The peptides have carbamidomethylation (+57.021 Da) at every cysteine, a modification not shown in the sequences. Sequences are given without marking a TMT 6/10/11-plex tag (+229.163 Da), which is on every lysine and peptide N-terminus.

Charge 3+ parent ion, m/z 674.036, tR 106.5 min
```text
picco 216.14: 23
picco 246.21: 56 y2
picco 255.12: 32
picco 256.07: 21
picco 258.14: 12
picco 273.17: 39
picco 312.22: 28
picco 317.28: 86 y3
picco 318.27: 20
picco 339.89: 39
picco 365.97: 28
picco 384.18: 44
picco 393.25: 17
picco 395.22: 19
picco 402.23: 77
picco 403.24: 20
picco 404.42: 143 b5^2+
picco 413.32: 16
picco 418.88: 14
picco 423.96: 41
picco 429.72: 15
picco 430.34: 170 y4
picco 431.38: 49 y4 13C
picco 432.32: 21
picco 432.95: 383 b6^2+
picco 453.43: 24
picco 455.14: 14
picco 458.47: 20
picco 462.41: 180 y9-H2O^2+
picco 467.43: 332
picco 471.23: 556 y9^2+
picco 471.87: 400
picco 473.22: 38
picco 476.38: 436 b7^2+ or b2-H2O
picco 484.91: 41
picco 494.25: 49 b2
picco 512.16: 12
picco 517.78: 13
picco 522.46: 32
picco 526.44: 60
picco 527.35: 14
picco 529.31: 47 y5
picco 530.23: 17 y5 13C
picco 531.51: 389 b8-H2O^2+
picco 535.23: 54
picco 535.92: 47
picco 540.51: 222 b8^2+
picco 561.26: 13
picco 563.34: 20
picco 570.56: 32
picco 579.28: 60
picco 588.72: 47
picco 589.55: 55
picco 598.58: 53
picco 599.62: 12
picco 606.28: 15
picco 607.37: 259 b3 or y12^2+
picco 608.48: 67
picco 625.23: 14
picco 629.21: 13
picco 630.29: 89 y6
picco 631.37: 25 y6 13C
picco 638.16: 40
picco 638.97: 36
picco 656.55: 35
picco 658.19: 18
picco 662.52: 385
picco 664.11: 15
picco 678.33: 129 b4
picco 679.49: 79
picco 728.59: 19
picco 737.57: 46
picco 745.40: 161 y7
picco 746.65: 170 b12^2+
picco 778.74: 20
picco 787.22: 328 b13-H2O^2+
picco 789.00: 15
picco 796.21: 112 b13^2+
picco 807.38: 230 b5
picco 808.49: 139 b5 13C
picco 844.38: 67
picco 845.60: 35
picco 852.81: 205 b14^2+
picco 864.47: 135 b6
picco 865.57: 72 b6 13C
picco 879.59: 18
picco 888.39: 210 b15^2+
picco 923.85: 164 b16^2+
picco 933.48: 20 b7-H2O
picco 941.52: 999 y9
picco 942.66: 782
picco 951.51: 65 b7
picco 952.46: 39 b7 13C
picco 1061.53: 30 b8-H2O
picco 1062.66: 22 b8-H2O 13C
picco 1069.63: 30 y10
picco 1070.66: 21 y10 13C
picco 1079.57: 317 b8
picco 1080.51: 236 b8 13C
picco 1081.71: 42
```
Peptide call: YTIAEGSQPVDTVLAAR
Match probability: 99%
Chemical formula: C86[13C]4H147N22[15N]O29
Theoretical neutral mass: 2019.0840 Da
Bond coverage: 13 of 16
Protein: Cullin-associated NEDD8-dissociated protein 1 (PAPYR_1660, A0ABQ8UUC3)
Protein positions: 1062-1078

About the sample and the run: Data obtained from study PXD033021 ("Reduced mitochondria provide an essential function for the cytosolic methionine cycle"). The sample was obtained from Paratrimastix pyriformis. Sample details: material: cells; tmt channels: differential centrifugation subcellular fractions (LOPIT). Protease: trypsin. The mass spectrometer used was Orbitrap Fusion, with CID as the fragmentation method. MS2 resolution: low (0.5 m/z tolerance).